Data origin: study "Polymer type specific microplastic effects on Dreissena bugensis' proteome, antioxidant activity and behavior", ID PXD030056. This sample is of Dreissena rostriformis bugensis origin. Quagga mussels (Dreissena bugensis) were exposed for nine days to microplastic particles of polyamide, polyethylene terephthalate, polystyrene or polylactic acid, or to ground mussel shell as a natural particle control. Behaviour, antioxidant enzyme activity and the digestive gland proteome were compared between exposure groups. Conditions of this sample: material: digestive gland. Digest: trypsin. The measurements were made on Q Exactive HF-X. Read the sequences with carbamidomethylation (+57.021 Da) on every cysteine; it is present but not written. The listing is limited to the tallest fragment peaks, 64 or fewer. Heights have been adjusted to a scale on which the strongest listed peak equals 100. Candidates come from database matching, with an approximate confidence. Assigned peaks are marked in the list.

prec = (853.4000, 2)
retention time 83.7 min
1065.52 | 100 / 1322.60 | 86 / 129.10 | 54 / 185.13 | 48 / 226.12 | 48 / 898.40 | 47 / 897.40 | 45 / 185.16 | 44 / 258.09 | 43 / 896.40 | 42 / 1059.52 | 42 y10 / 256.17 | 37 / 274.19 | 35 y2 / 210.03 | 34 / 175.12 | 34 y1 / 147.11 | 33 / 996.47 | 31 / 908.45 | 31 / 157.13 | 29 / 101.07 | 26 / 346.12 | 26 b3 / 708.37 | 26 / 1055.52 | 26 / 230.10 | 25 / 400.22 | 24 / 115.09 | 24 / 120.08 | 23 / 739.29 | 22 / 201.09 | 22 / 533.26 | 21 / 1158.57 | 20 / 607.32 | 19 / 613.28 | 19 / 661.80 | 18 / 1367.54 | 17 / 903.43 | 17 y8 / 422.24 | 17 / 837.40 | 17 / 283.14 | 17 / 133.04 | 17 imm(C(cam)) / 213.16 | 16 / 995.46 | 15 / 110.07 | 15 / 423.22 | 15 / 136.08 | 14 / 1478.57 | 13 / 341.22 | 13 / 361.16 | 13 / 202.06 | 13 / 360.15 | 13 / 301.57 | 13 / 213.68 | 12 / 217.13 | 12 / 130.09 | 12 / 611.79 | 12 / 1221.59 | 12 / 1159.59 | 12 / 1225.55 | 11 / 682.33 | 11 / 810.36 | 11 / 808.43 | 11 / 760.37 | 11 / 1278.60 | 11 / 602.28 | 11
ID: NACMAVGVMTANPDVR
P(correct): 90%
Modifications: only the fixed ones | Elemental formula: C68H116N22O23S3 | Theoretical neutral mass: 1704.7746 Da | Intensity explained: 11% | Bond coverage: 5 of 15 | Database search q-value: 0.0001 | Protein match: EDR1/CTR1/ARMC3-like peptidase-like domain-containing protein (DPMN_113434, A0A9D4KHI2) | Position in protein: 86-101